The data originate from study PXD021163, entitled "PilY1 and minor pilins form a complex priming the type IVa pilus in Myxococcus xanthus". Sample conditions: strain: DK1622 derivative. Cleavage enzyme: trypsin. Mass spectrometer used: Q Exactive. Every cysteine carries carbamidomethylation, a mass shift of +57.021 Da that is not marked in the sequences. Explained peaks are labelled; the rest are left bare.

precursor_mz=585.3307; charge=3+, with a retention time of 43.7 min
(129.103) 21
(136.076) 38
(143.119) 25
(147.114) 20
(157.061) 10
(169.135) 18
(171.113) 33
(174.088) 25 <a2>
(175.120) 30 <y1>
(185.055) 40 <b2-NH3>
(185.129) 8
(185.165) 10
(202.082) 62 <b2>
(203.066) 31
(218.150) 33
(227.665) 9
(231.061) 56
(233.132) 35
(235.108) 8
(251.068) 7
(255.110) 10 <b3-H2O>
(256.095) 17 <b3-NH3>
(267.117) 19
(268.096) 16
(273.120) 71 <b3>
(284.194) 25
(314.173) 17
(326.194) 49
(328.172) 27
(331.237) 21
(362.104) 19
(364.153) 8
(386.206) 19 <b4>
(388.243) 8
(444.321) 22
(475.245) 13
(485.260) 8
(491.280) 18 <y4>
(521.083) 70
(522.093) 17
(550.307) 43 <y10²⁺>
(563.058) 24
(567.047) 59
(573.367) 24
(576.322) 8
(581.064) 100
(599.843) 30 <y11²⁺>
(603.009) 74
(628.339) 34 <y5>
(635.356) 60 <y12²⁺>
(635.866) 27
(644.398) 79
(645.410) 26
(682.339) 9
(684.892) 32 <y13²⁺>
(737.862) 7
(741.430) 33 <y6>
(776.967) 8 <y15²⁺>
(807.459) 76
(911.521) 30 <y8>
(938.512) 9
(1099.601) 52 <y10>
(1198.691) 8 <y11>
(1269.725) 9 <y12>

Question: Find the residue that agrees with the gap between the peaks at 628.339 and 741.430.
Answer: The residue mass of leucine or isoleucine (L/I) is 113.084, which matches the gap of 113.091.

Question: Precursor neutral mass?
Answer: 1752.970 Da, the result of (m/z minus 1.00728) times 3.

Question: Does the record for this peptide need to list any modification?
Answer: No modification to report.

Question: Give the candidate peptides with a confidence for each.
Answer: NSALVAVSTGLLHGMKR - very high

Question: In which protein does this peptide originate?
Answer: Protease HtpX homolog (htpX, Q1DEU3), residues 127 to 143.

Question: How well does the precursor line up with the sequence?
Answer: The calculated m/z comes out at 585.3296, for an error of +1.9 ppm.

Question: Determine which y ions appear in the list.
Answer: y1, y4, y5, y6, y8, y10, y11, y12, y13 and y15.